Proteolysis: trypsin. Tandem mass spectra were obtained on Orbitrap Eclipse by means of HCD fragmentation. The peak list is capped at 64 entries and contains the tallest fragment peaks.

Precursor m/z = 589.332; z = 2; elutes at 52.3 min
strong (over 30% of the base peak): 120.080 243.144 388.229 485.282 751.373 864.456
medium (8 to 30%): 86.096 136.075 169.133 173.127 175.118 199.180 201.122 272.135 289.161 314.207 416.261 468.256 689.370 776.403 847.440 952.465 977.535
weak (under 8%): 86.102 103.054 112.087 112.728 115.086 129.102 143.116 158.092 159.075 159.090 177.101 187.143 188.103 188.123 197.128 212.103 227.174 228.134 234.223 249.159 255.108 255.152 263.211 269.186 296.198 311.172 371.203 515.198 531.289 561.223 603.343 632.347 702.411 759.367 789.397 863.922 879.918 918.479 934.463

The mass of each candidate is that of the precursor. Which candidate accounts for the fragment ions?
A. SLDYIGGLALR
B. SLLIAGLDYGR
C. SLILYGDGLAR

Candidate C: SLILYGDGLAR. b and y ions matched to peaks: 3 for A, 6 for B and 8 for C.

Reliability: confident, 99%
Fragment matches:
751.373: y7
864.456: y8
201.122: b2
86.096: imm. L/I
175.118: y1
173.127: a2
314.207: b3
416.261: y4
977.535: y9
136.075: imm. Y
296.198: b3-H2O
531.289: y5
158.092: y1-NH3
112.087: imm. R-NH3